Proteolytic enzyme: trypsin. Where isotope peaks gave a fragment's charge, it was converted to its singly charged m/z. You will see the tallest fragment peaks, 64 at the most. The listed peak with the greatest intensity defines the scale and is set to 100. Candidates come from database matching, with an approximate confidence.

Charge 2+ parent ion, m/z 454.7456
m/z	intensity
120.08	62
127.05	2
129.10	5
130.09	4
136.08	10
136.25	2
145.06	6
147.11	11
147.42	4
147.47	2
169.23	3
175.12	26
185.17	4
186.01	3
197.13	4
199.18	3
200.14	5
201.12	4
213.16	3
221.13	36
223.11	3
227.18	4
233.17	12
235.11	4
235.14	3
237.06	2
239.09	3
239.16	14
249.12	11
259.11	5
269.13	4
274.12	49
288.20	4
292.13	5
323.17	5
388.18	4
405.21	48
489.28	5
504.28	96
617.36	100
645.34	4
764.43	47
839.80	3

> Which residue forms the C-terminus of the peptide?
Arginine (R)

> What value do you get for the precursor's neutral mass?
First m/z − 1.00728, then × 2: 907.477 Da.

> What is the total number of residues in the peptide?
Its length is 7 residues.

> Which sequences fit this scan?
[+43.0058]-TFLVTER, probability 90%

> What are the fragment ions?
120.08 → immonium F
145.06 → b1
175.12 → y1
185.17 → int(LV-28)
201.12 → int(VT)
213.16 → int(LV)
274.12 → b2-18
292.13 → b2
388.18 → y3-17
405.21 → b3
504.28 → b4
617.36 → y5
764.43 → y6

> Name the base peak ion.
The identity of the m/z 617.36 peak is y5: the last 5 residues (LVTER), charge 1+.